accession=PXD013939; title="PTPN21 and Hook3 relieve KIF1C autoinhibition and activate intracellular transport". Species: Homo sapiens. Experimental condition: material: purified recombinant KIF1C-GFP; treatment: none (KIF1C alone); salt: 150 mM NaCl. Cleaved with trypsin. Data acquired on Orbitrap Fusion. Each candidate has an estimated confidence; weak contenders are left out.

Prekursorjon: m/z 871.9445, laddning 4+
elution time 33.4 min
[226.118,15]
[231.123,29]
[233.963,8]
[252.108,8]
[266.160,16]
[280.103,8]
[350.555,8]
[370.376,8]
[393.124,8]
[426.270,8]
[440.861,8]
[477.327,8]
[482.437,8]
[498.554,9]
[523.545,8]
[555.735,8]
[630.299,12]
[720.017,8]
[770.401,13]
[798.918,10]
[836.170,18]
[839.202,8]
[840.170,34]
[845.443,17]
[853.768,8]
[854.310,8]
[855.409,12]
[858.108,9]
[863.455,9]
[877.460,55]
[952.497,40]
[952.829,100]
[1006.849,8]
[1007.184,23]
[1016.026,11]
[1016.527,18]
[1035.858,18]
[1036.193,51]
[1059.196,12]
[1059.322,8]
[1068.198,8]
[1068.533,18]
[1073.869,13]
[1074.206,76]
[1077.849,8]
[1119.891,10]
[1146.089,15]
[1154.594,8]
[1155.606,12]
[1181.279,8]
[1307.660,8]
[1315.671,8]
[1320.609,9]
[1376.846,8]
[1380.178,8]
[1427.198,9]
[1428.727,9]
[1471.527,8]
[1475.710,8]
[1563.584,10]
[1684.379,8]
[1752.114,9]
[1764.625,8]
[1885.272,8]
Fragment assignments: 1154.594: y20(2+) | 1315.671: y23(2+) +PPQ | 877.460: y23(3+) | 952.497: y25(3+) +PQ | 1006.849: y26(3+) +Y | 1035.858: y27(3+) +S | 1073.869: y28(3+) +N | 266.160: b2 +KH | 630.299: b5 +NSY | 855.409: b7 +PQ | 1016.026: y18-NH3(2+) | 1146.089: y20-NH3(2+) | 952.829: y25(3+) 13C | 1007.184: y26(3+) 13C | 1016.527: y18-NH3(2+) 13C | 1036.193: y27(3+) 13C
Candidates:
  KHNSYPQPPQPYPAQRPPGPRYPPYTTPPR, 60%
Neutral mass: 3483.749 Da